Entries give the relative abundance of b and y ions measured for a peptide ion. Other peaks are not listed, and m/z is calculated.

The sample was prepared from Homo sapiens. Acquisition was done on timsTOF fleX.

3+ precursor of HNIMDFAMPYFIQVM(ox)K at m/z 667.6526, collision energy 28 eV
294.148	573	y2
472.749	647	y7 2+
496.234	516	b4
521.275	999	y4
521.276	729	y8 2+
586.796	778	y9 2+
611.261	794	b5
634.359	491	y5
758.329	401	b6
781.428	180	y6
829.366	647	b7
944.491	491	y7
960.407	393	b8
1041.544	778	y8
1172.584	156	y9

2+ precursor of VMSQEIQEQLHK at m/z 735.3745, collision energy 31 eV
284.172	934	y2
397.256	836	y3
446.207	152	b4
525.314	825	y4
575.249	565	b5
654.357	640	y5
782.416	999	y6
816.392	423	b7
895.500	554	y7
945.435	586	b8
1024.542	261	y8
1073.493	597	b9
1186.577	119	b10
1239.633	630	y10
1323.636	402	b11
1370.673	521	y11

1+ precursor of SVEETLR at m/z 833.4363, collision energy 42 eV
389.251	266	y3
518.293	799	y4
546.241	799	b5
647.336	919	y5
659.325	999	b6

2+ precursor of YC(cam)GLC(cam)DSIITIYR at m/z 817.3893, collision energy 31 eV
324.101	673	b2
338.182	452	y2
381.123	558	b3
494.207	579	b4
552.314	978	y4
654.237	999	b5
665.398	610	y5
769.264	610	b6
778.482	641	y6
856.296	452	b7
865.514	463	y7
1140.572	725	y9
1183.512	126	b10
1310.677	252	y11

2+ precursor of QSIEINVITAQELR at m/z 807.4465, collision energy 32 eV
288.203	960	y2
458.225	768	b4
545.304	819	y4
571.309	500	b5
616.341	384	y5
717.389	551	y6
830.473	999	y7
929.541	448	y8
1043.584	986	y9
1069.589	730	b10
1285.711	384	y11
1398.795	423	y12

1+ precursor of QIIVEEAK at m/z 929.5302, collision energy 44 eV
355.234	424	b3
454.302	537	b4
476.235	659	y4
575.304	999	y5
583.345	594	b5
688.388	923	y6
712.388	990	b6
783.425	462	b7
801.472	547	y7

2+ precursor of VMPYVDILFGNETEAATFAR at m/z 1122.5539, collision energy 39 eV
393.224	879	y3
491.232	999	b4
494.272	719	y4
590.301	370	b5
636.346	110	y6
765.389	280	y7
818.412	460	b7
866.437	140	y8
931.496	879	b8
995.479	629	y9
1078.564	420	b9
1109.522	290	y10
1135.586	500	b10
1166.544	839	y11
1313.612	370	y12
1426.696	460	y13

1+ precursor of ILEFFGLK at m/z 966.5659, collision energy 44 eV
317.218	449	y3
464.287	999	y4
503.286	449	b4
611.355	533	y5
707.376	703	b6
740.398	330	y6
820.460	212	b7

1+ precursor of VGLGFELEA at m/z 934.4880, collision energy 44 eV
327.203	142	b4
474.271	646	b5
603.314	779	b6
608.293	377	y5
665.314	240	y6
716.398	901	b7
778.398	196	y7
835.420	313	y8
845.440	999	b8

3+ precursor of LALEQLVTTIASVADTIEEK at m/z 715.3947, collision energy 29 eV
518.282	999	y4
767.466	247	b7
805.394	856	y7
969.562	285	b9
991.494	438	y9